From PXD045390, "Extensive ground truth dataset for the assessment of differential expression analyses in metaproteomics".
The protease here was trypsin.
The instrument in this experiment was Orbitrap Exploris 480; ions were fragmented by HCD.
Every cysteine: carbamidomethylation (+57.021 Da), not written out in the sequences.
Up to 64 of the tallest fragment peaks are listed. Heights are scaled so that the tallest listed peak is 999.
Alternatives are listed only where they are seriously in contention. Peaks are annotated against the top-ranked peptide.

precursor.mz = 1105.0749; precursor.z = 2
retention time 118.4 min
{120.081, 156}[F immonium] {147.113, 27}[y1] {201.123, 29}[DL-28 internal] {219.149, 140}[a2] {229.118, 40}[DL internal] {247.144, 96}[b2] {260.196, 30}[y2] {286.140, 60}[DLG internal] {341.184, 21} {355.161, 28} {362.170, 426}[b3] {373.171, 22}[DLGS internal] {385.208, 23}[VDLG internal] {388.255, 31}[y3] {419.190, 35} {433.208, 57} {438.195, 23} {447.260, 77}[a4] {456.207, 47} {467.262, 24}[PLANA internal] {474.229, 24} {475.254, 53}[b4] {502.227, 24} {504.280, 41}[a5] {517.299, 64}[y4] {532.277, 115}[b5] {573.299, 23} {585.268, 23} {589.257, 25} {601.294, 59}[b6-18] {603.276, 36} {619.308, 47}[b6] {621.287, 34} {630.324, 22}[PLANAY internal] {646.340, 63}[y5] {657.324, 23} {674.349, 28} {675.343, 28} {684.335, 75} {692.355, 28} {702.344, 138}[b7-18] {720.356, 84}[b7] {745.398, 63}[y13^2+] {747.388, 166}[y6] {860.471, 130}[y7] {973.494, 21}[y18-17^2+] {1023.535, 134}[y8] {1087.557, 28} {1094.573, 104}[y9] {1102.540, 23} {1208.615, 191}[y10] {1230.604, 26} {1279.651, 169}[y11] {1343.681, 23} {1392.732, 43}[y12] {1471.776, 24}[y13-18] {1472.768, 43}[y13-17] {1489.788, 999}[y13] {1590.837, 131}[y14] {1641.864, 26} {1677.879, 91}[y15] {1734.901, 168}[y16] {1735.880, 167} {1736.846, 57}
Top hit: FVDLGSTPLANAYLTEEQLK
Match confidence: very strong, 99%
Other possibilities: none
PTMs: none; Molecular formula: C100H157N23O33; Theoretical neutral mass: 2208.1314 Da; Mass error: +1.7 ppm; Explained intensity: 82%; Backbone bonds with an ion: 18 of 19